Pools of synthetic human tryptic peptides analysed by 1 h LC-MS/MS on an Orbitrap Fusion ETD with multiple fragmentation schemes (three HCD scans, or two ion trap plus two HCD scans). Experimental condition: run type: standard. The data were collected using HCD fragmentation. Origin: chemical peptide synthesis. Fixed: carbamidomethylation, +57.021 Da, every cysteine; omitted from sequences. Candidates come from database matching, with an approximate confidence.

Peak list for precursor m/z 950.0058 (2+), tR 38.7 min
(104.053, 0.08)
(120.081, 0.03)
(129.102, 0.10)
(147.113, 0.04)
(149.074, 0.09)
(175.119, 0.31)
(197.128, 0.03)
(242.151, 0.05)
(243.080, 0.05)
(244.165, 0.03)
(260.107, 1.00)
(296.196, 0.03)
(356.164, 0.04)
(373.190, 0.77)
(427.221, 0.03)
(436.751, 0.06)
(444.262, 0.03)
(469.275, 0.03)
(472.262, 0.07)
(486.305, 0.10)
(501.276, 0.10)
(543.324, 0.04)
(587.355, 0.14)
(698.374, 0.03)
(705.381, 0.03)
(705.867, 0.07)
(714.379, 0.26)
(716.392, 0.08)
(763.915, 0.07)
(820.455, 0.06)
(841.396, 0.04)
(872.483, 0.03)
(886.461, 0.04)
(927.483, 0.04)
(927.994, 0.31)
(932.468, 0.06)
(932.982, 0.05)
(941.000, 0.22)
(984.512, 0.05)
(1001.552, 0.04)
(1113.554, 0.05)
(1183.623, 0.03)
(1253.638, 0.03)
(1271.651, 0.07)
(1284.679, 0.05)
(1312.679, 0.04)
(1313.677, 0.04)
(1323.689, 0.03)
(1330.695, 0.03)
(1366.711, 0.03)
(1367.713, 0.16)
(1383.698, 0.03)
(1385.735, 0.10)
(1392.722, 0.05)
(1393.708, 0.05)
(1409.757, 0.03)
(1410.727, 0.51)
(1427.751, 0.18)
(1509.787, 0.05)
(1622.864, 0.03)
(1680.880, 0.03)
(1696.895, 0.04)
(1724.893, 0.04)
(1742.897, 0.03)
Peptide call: MQLVPSIEERETPLTR
Probability: 0.99
Calculated mass: 1897.9931 Da | Precursor error: +2.1 ppm | Intensity explained: 75% | Measured neutral mass: 1897.997 Da
Labelled peaks: 104.053: M immonium; 175.119: y(1); 197.128: int(VP); 242.151: int(QL); 243.080: b(2)-NH3; 260.107: b(2); 356.164: b(3)-NH3; 373.190: b(3); 427.221: int(PSIE); 444.262: a(4); 469.275: y(4)-NH3; 472.262: b(4); 486.305: y(4); 501.276: y(8)++; 587.355: y(5); 698.374: y(6)-H2O; 705.381: y(12)-H2O++; 705.867: y(12)-NH3++; 714.379: y(12)++; 716.392: y(6); 763.915: y(13)++; 820.455: y(14)++; 872.483: y(7); 941.000: p-H2O++; 984.512: y(8)-NH3; 1001.552: y(8); 1113.554: y(9)-NH3; 1183.623: b(10); 1312.679: b(11); 1313.677: y(11)-NH3; 1330.695: y(11); 1409.757: y(12)-H2O; 1410.727: y(12)-NH3; 1427.751: y(12); 1509.787: y(13)-NH3; 1622.864: y(14)-NH3; 1696.895: a(15); 1724.893: b(15)